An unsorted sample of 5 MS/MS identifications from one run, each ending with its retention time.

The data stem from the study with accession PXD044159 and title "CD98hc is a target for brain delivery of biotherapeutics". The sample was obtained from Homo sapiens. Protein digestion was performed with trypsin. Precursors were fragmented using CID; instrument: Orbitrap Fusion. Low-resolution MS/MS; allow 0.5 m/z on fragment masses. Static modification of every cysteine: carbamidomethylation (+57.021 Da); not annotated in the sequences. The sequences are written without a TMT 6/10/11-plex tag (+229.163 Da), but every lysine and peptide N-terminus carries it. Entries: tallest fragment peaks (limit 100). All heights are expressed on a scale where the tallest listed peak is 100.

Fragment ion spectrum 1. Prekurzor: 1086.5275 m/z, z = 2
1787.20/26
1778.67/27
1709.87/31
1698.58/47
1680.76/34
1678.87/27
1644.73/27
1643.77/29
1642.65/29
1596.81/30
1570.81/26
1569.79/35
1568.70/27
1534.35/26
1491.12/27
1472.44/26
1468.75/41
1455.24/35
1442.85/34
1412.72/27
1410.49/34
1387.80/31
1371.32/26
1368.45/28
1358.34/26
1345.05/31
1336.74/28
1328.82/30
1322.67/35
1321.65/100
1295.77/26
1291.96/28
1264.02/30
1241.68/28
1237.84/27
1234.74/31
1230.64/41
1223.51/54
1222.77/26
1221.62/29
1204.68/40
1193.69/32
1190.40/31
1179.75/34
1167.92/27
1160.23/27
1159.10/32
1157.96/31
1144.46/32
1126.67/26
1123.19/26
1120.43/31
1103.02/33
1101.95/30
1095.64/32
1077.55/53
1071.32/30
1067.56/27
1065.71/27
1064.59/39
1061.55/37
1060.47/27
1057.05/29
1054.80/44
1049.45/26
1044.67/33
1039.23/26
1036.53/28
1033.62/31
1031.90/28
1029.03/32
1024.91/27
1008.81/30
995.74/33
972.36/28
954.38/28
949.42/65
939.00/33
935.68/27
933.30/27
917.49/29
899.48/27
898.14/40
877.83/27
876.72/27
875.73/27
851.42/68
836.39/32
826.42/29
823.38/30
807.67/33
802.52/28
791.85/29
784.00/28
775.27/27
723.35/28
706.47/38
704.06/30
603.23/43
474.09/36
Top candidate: EDETFPCDLIFLSSNR (99%)
Ions assigned:
b(2)	474.09
b(3)	603.23
y(6)	723.35
a(5)	823.38
y(7)	836.39
b(5)	851.42
y(8)	949.42
y(9)	1064.59
y(9)+i	1065.71
precursor-H2O²⁺	1077.55
b(8)	1223.51
y(11)	1321.65
y(11)+i	1322.67
y(12)	1468.75
a(11)	1568.70
y(13)	1569.79
y(13)+i	1570.81
b(11)	1596.81
b(12)	1709.87
Eluted at 165.5 min

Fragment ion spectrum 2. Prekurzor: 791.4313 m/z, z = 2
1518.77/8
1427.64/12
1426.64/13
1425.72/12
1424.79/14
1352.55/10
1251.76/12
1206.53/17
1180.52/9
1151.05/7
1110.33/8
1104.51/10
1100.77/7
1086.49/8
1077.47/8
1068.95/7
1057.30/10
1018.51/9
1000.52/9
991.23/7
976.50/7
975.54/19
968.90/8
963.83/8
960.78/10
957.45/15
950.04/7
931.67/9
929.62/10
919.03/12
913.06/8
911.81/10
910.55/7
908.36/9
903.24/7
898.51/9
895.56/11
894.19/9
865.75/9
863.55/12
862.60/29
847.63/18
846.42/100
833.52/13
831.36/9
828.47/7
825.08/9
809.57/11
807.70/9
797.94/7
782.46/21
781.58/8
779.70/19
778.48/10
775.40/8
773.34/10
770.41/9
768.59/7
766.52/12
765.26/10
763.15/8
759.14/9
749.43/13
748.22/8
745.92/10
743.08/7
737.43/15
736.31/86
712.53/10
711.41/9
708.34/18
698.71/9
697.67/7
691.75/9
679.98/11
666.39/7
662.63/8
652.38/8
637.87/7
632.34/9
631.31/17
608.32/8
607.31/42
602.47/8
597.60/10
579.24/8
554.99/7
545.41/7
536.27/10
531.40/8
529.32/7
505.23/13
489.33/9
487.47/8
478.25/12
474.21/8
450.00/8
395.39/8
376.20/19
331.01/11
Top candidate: TFEEPPFEK (99%)
Ions assigned:
y(1)	376.20
b(2)	478.25
y(2)	505.23
a(3)	579.24
b(3)	607.31
b(3)+i	608.32
y(3)	652.38
a(4)	708.34
b(4)	736.31
b(4)+i	737.43
y(4)	749.43
precursor-H2O²⁺	782.46
y(5)-H2O	828.47
b(5)	833.52
y(5)	846.42
y(6)-H2O	957.45
y(6)	975.54
y(6)+i	976.50
b(7)	1077.47
y(7)-H2O	1086.49
y(7)	1104.51
b(8)	1206.53
Eluted at 99.9 min

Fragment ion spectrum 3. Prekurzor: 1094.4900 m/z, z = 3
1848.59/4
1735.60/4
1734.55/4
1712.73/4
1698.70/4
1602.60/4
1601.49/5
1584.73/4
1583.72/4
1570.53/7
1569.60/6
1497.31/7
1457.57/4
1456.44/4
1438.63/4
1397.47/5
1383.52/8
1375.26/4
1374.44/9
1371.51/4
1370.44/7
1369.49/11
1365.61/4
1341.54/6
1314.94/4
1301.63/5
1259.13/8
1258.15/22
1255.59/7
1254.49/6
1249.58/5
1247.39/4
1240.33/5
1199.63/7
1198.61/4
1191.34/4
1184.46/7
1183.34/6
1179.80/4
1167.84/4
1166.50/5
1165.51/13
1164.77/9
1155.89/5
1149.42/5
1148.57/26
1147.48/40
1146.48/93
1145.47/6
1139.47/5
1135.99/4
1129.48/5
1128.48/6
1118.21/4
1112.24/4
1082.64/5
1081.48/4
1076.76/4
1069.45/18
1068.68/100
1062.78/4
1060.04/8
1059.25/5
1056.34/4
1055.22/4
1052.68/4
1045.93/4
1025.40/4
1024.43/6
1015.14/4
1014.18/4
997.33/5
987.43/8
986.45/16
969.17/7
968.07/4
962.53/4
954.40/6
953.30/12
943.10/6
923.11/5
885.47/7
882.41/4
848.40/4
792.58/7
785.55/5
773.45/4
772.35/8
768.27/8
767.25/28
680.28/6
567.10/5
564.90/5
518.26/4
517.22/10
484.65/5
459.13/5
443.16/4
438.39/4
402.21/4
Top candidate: AASPSELTCPPGWEWEDDAWSYDINR (99%)
Ions assigned:
y(3)	402.21
b(3)	459.13
y(4)	517.22
y(4)+i	518.26
y(5)	680.28
y(6)	767.25
y(6)+i	768.27
b(6)	772.35
b(6)+i	773.45
b(7)	885.47
y(7)	953.30
y(7)+i	954.40
b(8)	986.45
b(8)+i	987.43
y(8)	1024.43
y(8)+i	1025.40
y(17)²⁺	1068.68
b(9)-H2O	1128.48
y(9)	1139.47
b(9)	1146.48
b(9)+i	1147.48
b(19)²⁺	1165.51
y(10)	1254.49
y(20)²⁺	1255.59
b(20)²⁺	1258.15
b(21)²⁺	1301.63
b(22)-H2O²⁺ or b(22)-NH3²⁺	1374.44
y(11)	1383.52
y(12)	1569.60
y(12)+i	1570.53
b(13)	1583.72
b(13)+i	1584.73
y(13)	1698.70
b(14)	1712.73
Eluted at 161.7 min

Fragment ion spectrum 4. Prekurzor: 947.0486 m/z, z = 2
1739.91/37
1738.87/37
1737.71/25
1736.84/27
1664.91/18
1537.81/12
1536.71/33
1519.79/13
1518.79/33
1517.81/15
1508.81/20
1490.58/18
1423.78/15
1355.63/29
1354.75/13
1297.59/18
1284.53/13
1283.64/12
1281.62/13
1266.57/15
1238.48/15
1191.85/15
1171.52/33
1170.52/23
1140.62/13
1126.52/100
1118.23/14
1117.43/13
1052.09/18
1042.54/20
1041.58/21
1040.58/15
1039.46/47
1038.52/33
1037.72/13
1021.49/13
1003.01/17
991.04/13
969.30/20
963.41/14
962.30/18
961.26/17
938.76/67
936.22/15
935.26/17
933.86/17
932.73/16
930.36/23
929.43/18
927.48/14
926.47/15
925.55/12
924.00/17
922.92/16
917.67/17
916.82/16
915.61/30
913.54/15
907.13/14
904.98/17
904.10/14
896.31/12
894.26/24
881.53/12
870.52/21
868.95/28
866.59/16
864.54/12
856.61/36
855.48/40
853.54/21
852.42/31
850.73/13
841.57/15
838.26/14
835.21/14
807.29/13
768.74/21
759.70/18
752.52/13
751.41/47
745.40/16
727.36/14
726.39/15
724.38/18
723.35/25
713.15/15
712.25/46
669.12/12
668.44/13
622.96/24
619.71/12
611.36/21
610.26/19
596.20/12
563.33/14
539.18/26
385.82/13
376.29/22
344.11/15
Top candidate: RQVLEGEEIAYK (99%)
Ions assigned:
y(1)	376.29
y(2)	539.18
b(3)-NH3	596.20
y(3)	610.26
y(4)	723.35
b(4)	726.39
y(5)	852.42
y(5)+i	853.54
b(5)	855.48
precursor-NH3²⁺	938.76
y(7)-NH3	1021.49
y(7)	1038.52
b(7)	1041.58
b(8)	1170.52
b(9)-NH3	1266.57
b(9)	1283.64
b(10)	1354.75
b(11)	1517.81
Eluted at 63.9 min

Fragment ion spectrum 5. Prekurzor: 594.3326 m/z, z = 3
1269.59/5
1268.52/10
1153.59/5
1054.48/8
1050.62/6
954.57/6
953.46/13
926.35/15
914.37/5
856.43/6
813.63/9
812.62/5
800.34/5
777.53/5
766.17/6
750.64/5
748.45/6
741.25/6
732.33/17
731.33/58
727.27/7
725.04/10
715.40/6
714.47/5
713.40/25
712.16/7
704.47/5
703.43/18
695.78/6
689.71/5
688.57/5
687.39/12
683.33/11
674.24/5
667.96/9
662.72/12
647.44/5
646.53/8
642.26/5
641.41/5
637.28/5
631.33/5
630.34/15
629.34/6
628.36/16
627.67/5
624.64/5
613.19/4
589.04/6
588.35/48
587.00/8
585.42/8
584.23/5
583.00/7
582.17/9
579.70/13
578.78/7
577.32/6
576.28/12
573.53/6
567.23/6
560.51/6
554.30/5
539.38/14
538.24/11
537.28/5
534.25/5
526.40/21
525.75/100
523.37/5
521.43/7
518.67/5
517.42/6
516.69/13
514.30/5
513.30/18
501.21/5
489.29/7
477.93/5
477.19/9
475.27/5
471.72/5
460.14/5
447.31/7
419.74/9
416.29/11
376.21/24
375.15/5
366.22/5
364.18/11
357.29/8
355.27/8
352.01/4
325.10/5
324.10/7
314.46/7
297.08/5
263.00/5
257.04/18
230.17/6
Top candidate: ADTLTPPEVDHK (99%)
Ions assigned:
y(2)²⁺	257.04
y(4)²⁺	364.18
y(1)	376.21
b(2)	416.29
y(6)²⁺	477.19
a(3)	489.29
y(2)	513.30
y(2)+i	514.30
y(7)²⁺	525.75
y(8)²⁺	576.28
precursor-H2O³⁺	588.35
y(3)	628.36
y(3)+i	629.34
b(4)	630.34
b(4)+i	631.33
y(10)²⁺	683.33
b(11)²⁺ or a(5)	703.43
b(5)-H2O	713.40
b(5)-H2O+i	714.47
b(5)	731.33
b(5)+i	732.33
y(5)	856.43
y(6)	953.46
y(6)+i	954.57
y(7)	1050.62
b(8)	1054.48
b(9)	1153.59
b(10)	1268.52
b(10)+i	1269.59
Eluted at 60.2 min